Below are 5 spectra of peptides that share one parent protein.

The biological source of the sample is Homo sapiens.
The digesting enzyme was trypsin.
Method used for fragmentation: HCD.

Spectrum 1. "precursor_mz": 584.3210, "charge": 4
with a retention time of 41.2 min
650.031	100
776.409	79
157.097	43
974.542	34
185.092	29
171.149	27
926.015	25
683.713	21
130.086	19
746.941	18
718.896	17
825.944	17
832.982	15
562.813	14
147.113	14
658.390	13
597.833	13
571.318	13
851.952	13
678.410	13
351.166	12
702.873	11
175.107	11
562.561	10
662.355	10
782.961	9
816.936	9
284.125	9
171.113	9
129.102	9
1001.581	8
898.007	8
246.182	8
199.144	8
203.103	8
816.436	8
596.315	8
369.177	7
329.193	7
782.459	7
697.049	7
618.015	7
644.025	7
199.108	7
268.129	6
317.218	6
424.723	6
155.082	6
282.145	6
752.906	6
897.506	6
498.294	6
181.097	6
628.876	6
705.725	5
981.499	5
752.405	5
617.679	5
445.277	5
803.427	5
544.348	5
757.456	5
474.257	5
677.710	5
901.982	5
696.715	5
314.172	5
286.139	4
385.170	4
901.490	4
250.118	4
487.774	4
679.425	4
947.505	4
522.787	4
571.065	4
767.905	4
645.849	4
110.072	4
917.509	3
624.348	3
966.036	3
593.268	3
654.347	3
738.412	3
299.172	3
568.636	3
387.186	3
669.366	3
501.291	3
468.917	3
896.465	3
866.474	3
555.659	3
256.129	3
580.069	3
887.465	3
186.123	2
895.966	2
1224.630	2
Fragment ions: 147.11 is y1 +K, 246.18 is y2 +V, 317.22 is y3 +A, 445.28 is y4 +Q, 544.35 is y5 +V, 658.39 is y6 +N, 757.46 is y7 +V, 1001.58 is y9 +PF, 501.29 is y9++, 628.88 is y11++ +RV, 678.41 is y12++ +V, 746.94 is y13++ +H, 498.29 is y13+++, 782.46 is y14++ +A, 832.98 is y15++ +T, 555.66 is y15+++, 897.51 is y16++ +E, 926.02 is y17++ +G, 617.68 is y17+++, 974.54 is y18++ +P, 650.03 is y18+++, 683.71 is y19+++ +T, 562.56 is y21++++ +PT, 185.09 is b2 +SP, 286.14 is b3 +T, 387.19 is b4 +T, 895.97 is b17++, 129.10 is y1-H2O, 130.09 is y1-NH3, 917.51 is y17-NH3++, 966.04 is y18-NH3++, 268.13 is b3-H2O, 369.18 is b4-H2O, 157.10 is a2, 580.07 is p-NH3++++, 155.08 is int. PG, 171.11 is int. AV, 175.11 is int. TT-CO, 181.10 is int. PT-H2O, 199.11 is int. PT, 203.10 is int. TT, 256.13 is int. TPG, 284.13 is int. PGE, 299.17 is int. VQA, 385.17 is int. TPGE, 593.27 is int. PGETAH, 110.07 is H immonium, 562.81 is y21++++ 13C, 618.02 is y17+++ 13C, 782.96 is y14++ 13C, 896.47 is b17++ 13C, 898.01 is y16++ 13C
Suggested sequence: SPTTPGETAHVRVPFVNVQAVK
Match confidence: secure

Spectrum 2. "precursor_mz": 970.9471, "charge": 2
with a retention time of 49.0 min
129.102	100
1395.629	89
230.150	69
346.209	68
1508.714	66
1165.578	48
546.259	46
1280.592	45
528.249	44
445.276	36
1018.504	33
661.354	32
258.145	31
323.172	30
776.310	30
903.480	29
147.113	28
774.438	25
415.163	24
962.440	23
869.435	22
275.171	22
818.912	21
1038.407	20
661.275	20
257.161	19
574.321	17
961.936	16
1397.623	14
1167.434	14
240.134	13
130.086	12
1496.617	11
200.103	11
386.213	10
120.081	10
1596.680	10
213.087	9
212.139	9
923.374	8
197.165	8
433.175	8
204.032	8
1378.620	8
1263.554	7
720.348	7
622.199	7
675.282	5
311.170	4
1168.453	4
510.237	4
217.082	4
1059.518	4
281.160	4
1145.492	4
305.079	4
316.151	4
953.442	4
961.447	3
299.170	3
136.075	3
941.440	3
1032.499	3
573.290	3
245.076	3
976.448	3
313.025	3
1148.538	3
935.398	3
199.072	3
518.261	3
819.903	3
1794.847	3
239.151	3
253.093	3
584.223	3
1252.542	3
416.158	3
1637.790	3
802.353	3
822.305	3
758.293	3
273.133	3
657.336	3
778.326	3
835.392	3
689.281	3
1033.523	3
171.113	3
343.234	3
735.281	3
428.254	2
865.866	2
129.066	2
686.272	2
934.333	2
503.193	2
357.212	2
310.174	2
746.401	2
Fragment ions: 147.11 is y1 +K, 275.17 is y2 +Q, 346.21 is y3 +A, 445.28 is y4 +V, 574.32 is y5 +E, 661.35 is y6 +S, 774.44 is y7 +L, 903.48 is y8 +E, 1018.50 is y9 +D, 1165.58 is y10 +F, 1280.59 is y11 +D, 1395.63 is y12 +D, 1508.71 is y13 +L, 818.91 is y14++ +K, 869.44 is y15++ +T, 1038.41 is b8, 1496.62 is b12, 129.10 is y1-H2O, 130.09 is y1-NH3, 257.16 is y2-H2O, 258.15 is y2-NH3, 428.25 is y4-NH3, 1148.54 is y10-NH3, 1263.55 is y11-NH3, 1378.62 is y12-NH3, 416.16 is b3-NH3, 675.28 is b11-H2O++, 961.94 is p-H2O++, 962.44 is p-NH3++, 171.11 is int. VA, 199.07 is int. SE-H2O, 200.10 is int. AQ, 212.14 is int. TK-H2O, 217.08 is int. SE, 230.15 is int. TK, 245.08 is int. DE, 299.17 is int. VAQ, 316.15 is int. SEV, 343.23 is int. TKL, 357.21 is int. KLD, 120.08 is F immonium
Suggested sequence: [Carbamyl]-C[Carbamidomethyl]TKLDDFDELSEVAQK
Match confidence: secure

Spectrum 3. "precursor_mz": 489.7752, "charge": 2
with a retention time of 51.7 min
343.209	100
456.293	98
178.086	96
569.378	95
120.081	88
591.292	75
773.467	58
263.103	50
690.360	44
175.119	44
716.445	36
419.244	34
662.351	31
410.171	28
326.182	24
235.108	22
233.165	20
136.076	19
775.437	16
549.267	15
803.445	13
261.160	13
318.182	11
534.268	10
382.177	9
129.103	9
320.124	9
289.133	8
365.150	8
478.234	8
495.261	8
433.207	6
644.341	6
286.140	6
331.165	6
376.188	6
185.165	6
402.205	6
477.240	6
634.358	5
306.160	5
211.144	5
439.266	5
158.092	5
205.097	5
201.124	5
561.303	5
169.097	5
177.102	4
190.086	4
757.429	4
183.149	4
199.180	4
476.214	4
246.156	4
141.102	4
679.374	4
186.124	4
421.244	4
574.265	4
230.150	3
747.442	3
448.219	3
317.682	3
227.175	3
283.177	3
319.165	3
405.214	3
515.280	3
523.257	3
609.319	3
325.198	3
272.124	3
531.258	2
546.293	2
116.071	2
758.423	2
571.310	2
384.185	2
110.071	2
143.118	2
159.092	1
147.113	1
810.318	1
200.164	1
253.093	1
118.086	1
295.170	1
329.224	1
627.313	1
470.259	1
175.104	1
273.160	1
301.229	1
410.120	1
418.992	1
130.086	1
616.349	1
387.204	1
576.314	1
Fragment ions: 175.12 is y1 +R, 246.16 is y2 +A, 343.21 is y3 +P, 456.29 is y4 +L, 569.38 is y5 +L, 716.45 is y6 +F, 773.47 is y7 +G, 263.10 is b2 +[Acetyl]-YG, 410.17 is b3 +F, 523.26 is b4 +L, 158.09 is y1-NH3, 325.20 is y3-H2O, 326.18 is y3-NH3, 439.27 is y4-NH3, 178.09 is a1, 235.11 is a2, 382.18 is a3, 495.26 is a4, 141.10 is int. PA-CO, 169.10 is int. PA, 177.10 is int. GF-CO, 183.15 is int. LP-CO, 199.18 is int. LL-CO, 205.10 is int. GF, 211.14 is int. LP, 227.18 is int. LL, 233.17 is int. FL-CO, 261.16 is int. FL, 318.18 is int. GFL, 120.08 is F immonium, 136.08 is Y immonium
Suggested sequence: [Acetyl]-YGFLLPAR
Match confidence: secure

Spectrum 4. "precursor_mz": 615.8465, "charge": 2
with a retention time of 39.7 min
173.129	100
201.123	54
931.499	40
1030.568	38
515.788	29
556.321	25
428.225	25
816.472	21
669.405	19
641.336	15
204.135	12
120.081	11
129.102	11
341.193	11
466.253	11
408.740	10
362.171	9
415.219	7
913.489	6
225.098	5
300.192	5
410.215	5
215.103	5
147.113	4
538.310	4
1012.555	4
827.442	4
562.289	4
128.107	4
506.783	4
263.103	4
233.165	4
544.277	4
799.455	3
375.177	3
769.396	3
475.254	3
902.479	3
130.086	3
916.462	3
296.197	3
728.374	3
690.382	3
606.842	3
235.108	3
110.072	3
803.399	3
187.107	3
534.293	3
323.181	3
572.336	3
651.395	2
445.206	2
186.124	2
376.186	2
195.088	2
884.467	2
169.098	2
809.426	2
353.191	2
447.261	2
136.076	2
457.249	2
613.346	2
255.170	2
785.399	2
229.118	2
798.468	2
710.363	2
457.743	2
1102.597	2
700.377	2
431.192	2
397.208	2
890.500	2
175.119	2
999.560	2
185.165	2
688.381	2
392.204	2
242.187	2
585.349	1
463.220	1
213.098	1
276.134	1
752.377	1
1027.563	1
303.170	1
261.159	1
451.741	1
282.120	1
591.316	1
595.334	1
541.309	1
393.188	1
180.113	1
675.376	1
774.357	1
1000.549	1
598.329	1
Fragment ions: 147.11 is y1 +K, 204.14 is y2 +G, 341.19 is y3 +H, 428.23 is y4 +S, 556.32 is y5 +K, 669.41 is y6 +I, 816.47 is y7 +F, 408.74 is y7++, 931.50 is y8 +D, 466.25 is y8++, 1030.57 is y9 +V, 515.79 is y9++, 572.34 is y10++ +I, 201.12 is b2 +SI, 300.19 is b3 +V, 415.22 is b4 +D, 562.29 is b5 +F, 675.38 is b6 +I, 890.50 is b8 +KS, 1027.56 is b9 +H, 129.10 is y1-H2O, 130.09 is y1-NH3, 186.12 is y2-H2O, 187.11 is y2-NH3, 323.18 is y3-H2O, 410.22 is y4-H2O, 538.31 is y5-H2O, 651.40 is y6-H2O, 798.47 is y7-H2O, 913.49 is y8-H2O, 457.25 is y8-H2O++, 457.74 is y8-NH3++, 1012.56 is y9-H2O, 506.78 is y9-H2O++, 397.21 is b4-H2O, 544.28 is b5-H2O, 173.13 is a2, 534.29 is a5, 999.56 is a9, 606.84 is p-H2O++, 195.09 is int. HG, 215.10 is int. VD, 225.10 is int. SH, 233.17 is int. FI-CO, 235.11 is int. DF-CO, 242.19 is int. IK, 261.16 is int. FI, 263.10 is int. DF, 282.12 is int. SHG, 353.19 is int. KSH, 362.17 is int. VDF, 376.19 is int. DFI, 475.25 is int. IVDF, 110.07 is H immonium, 120.08 is F immonium
Suggested sequence: SIVDFIKSHGK
Match confidence: secure

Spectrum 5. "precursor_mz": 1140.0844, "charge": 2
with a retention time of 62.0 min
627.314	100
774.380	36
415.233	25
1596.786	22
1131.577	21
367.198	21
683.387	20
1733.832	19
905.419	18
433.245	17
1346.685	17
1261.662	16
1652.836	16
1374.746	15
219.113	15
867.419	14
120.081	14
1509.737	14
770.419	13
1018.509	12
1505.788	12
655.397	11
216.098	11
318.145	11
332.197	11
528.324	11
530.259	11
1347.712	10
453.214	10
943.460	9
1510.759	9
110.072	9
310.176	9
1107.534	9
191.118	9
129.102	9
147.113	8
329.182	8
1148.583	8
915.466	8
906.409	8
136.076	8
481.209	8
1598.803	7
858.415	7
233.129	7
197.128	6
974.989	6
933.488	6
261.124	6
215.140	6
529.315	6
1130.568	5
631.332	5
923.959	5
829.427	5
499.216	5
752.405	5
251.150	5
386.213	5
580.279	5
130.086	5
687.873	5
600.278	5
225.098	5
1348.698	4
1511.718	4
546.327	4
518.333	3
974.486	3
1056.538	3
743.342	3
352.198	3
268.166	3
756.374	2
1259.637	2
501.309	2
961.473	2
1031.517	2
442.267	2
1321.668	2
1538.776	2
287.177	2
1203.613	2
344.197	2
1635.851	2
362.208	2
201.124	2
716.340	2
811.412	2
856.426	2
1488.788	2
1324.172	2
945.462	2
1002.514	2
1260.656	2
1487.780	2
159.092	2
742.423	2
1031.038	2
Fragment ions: 147.11 is y1 +K, 310.18 is y2 +Y, 367.20 is y3 +G, 530.26 is y4 +Y, 627.31 is y5 +P, 774.38 is y6 +F, 905.42 is y7 +M, 1018.51 is y8 +L, 1131.58 is y9 +L, 1259.64 is y10 +Q, 1346.69 is y11 +S, 1509.74 is y12 +Y, 1596.79 is y13 +S, 1733.83 is y14 +H, 867.42 is y14++, 923.96 is y15++ +L, 974.49 is y16++ +T, 1031.04 is y17++ +I, 219.11 is b2 +AF, 332.20 is b3 +I, 433.25 is b4 +T, 546.33 is b5 +L, 683.39 is b6 +H, 770.42 is b7 +S, 933.49 is b8 +Y, 1148.58 is b10 +SQ, 1261.66 is b11 +L, 631.33 is b11++, 1374.75 is b12 +L, 687.87 is b12++, 1505.79 is b13 +M, 1652.84 is b14 +F, 129.10 is y1-H2O, 130.09 is y1-NH3, 858.42 is y14-H2O++, 415.23 is b4-H2O, 528.32 is b5-H2O, 752.41 is b7-H2O, 915.47 is b8-H2O, 1002.51 is b9-H2O, 1130.57 is b10-H2O, 1487.78 is b13-H2O, 1635.85 is b14-NH3, 191.12 is a2, 518.33 is a5, 655.40 is a6, 742.42 is a7, 197.13 is int. IT-H2O, 215.14 is int. IT, 216.10 is int. SQ, 225.10 is int. HS, 233.13 is int. PY-CO, 251.15 is int. LH, 261.12 is int. PY, 318.15 is int. PYG, 329.18 is int. SQL, 344.20 is int. FIT-H2O, 352.20 is int. TLH, 362.21 is int. FIT, 442.27 is int. SQLL, 481.21 is int. PYGY, 110.07 is H immonium, 120.08 is F immonium, 136.08 is Y immonium, 974.99 is y16++ 13C, 1488.79 is b13-H2O 13C
Suggested sequence: AFITLHSYSQLLMFPYGYK
Match confidence: secure

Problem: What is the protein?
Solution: Carboxypeptidase A2 (CPA2, P48052).

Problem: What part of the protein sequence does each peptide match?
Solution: SPTTPGETAHVRVPFVNVQAVK (57-78), SIVDFIKSHGK (288-298), AFITLHSYSQLLMFPYGYK (301-319), CTKLDDFDELSEVAQK (320-335), YGFLLPAR (387-394).

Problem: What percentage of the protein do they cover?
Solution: 18%, that is 76 of 419 residues.